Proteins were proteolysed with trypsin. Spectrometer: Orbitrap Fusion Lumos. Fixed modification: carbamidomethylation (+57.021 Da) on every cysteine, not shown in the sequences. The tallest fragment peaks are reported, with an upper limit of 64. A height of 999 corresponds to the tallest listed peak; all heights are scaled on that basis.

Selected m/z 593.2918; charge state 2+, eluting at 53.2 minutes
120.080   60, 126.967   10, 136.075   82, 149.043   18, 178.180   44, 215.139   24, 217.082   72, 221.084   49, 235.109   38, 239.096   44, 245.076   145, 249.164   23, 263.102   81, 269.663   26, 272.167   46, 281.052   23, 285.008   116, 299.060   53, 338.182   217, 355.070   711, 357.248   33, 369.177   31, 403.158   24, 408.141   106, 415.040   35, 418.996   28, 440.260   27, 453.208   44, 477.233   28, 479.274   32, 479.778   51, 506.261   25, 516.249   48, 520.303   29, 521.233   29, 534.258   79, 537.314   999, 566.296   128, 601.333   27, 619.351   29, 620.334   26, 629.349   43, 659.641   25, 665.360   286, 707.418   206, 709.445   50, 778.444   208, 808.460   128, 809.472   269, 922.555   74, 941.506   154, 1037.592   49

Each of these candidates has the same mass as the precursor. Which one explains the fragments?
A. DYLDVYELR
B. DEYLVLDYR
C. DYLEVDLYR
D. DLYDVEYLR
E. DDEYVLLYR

Selected: B, DEYLVLDYR.

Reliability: very high
Explained peaks:
ion	m/z
y2	338.182
y3	453.208
y4	566.296
y5	665.360
y6	778.444
y7	941.506
b2	245.076
b3	408.141
a2	217.082
Y immonium	136.075